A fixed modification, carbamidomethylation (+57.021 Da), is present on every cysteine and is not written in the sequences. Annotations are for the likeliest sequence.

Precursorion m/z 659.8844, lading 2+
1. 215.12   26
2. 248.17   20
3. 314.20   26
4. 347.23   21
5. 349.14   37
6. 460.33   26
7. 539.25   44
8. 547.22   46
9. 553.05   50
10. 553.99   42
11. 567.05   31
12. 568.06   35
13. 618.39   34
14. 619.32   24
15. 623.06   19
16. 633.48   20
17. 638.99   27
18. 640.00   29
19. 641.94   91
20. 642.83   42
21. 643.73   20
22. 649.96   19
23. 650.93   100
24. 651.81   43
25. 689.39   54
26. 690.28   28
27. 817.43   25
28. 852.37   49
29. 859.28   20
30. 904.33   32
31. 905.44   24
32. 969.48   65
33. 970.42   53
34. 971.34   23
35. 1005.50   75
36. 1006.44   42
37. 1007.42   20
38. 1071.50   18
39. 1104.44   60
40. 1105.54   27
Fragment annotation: 215.12 [b2], 248.17 [y2], 314.20 [b3], 347.23 [y3], 460.33 [y4], 547.22 [y5], 553.05 [y11++], 618.39 [y6], 650.93 [prec-H2O++], 689.39 [y7], 690.28 [y7 iso1], 817.43 [y8], 859.28 [b9], 904.33 [y9], 1005.50 [y10], 1006.44 [y10 iso1], 1071.50 [b11], 1104.44 [y11], 1105.54 [y11 iso1]
Proposed sequence: TLVTSQAASLVTK
P(correct): 0.99
Formula: C57H103N15O20
Calculated mass: 1317.7504 Da
Share of listed intensity explained: 49%
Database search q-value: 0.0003
Measured neutral mass: 1317.754 Da

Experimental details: Cleaved with trypsin. Fragment ions were generated by CID. Low-resolution MS/MS; allow 0.5 m/z on fragment masses.